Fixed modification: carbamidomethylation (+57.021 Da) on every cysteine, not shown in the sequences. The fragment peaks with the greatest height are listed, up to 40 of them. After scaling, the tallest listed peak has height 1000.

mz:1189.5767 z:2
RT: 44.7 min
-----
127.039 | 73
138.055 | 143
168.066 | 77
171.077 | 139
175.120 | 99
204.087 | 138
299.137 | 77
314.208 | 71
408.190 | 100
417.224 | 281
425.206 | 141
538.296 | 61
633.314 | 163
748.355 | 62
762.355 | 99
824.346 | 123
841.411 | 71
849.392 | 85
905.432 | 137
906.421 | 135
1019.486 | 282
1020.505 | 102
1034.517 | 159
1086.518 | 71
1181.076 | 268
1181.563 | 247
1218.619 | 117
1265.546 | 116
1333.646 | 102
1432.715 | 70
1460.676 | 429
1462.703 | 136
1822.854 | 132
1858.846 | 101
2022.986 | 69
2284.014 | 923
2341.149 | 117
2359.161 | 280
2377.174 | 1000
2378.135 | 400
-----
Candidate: QVQSLTCEVDALKGTN[Deamidated]ESLER (very high)
Error: -1.8 ppm | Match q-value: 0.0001 | Organism: Homo sapiens | Order taken from the database: Q1-Q3, S4-L5, T6-E8, A11-L12, E17-E20
Ion assignments: 1181.08 precursor-NH3++ | 633.31 y5 | 1034.52 y9 | 906.42 y8 | 1822.85 y16 | 1218.62 y11 | 1333.65 y12 | 175.12 y1 | 849.39 y7 | 1432.72 y13 | 2022.99 y18 | 748.36 y6 | 538.30 b5-H2O

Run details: The sample is from Homo sapiens. Sample details: material: laser-microdissected glomeruli (FFPE kidney biopsy). The digest was prepared with trypsin.